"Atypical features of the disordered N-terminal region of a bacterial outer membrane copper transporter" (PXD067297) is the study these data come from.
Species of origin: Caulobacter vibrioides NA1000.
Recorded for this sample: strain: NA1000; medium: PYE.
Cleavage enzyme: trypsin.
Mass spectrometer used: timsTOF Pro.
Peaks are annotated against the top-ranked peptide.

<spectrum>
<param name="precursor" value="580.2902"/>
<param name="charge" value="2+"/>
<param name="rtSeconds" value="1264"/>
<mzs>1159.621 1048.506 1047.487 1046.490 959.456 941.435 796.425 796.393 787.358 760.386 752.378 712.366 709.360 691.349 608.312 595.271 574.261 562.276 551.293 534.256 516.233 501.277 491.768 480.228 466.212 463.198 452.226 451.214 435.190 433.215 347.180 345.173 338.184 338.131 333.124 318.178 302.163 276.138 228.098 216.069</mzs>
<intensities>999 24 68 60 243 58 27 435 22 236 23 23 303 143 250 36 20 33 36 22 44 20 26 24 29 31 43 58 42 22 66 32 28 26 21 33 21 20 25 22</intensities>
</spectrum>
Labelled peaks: 338.13: internal SYS | 338.18: y2+ | 345.17: internal STGV | 433.22: b4-H2O+ | 451.21: b4+ | 452.23: y3+ | 480.23: y8++ | 534.26: b5-H2O+ | 551.29: y4+ | 608.31: y5+ | 691.35: y6-H2O+ | 709.36: y6+ | 796.39: y7+ | 941.44: y8-H2O+ | 959.46: y8+ | 1046.49: y9+ | 1047.49: y9+ isotope
Match: LSYSTGVNYR (prob. 0.99)
Theoretical neutral mass: 1158.5669 Da | Intensity explained: 50% | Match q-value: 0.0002 | Observed mass: 1158.566 Da | Termini: one end was not made by the enzyme